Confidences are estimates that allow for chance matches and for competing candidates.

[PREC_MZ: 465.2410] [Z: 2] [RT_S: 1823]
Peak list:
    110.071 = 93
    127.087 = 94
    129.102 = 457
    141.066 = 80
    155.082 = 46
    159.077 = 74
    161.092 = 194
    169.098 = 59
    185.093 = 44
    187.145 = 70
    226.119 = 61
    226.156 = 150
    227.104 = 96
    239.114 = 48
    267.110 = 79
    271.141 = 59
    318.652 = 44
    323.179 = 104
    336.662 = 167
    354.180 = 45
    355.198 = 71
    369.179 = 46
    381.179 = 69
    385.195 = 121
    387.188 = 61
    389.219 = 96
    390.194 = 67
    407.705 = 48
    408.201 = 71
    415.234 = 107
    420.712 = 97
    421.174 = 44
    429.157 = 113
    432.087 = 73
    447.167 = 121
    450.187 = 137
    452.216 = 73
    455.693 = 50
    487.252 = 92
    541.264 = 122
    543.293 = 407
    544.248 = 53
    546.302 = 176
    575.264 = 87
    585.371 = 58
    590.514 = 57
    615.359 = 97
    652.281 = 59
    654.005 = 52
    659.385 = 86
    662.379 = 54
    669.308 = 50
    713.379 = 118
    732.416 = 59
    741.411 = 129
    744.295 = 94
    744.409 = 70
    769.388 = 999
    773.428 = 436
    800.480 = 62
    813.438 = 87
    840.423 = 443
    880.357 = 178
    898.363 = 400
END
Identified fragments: 161.092 -> y2, 226.156 -> b2, 369.179 -> y4-H2O, 381.179 -> int(PGPE), 385.195 -> b7++, 387.188 -> y4, 389.219 -> b3, 420.712 -> b8++, 452.216 -> int(PGPEA), 541.264 -> y6, 543.293 -> b5, 769.388 -> b7, 840.423 -> b8
Candidates, best first:
1) KPYPGPEAA (confident, 99%)
PTMs: none; Molecular formula: C43H64N10O13; Calculated mass: 928.4654 Da; Intensity explained: 36%; Bonds covered: 5 of 8; Protein match: Phospholipid phosphatase-related protein type 2 (PLPPR2, Q96GM1); Residues: 58-66; Taxon: Homo sapiens; Order taken from the database: K1-P2, P4-G5, P6-E7

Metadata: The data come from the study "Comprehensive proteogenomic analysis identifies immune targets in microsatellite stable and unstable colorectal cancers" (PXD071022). Species: Homo sapiens. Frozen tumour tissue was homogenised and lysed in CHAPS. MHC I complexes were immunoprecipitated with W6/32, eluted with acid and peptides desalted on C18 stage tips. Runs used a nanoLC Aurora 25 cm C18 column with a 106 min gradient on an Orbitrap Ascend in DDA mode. No enzymatic digestion preceded the measurement of these peptides. For these measurements the instrument was Orbitrap Ascend.